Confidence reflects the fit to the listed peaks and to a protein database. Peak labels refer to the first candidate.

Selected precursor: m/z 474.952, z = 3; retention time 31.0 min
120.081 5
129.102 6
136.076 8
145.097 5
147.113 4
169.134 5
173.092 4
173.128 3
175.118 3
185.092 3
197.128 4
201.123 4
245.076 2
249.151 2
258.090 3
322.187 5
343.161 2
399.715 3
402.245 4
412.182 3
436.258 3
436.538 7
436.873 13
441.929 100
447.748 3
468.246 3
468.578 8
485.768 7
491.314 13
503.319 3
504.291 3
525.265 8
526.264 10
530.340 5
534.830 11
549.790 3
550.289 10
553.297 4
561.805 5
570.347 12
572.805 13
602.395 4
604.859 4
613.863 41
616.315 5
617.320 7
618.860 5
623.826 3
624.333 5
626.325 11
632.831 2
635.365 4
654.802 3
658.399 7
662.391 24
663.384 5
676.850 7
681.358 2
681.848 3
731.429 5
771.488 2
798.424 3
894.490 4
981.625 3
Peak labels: y1 +R = 175.118, y3 +IN = 402.245, y4 +K = 530.340, y5 +Q = 658.399, y6 +I = 771.488, y8 +PL = 981.625, y8^2+ = 491.314, y9^2+ +S = 534.830, y10^2+ +A = 570.347, y11^2+ +S = 613.863, y12^2+ +P = 662.391, y12^3+ = 441.929, b2 +VP = 197.128, y11-H2O^2+ = 604.859, a2 = 169.134, internal PSAS = 343.161, internal PSASPL = 553.297
Candidates:
* VPSASPLIQKINR - 0.99
PTMs: none | Matched intensity: 51% | Backbone bonds with an ion: 10 of 12 | Neutral mass: 1421.834 Da | Order taken from the database: P6-L7, I11-N12

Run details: Recorded for this sample: run type: standard. Fragmentation = HCD. Material: synthetic peptides.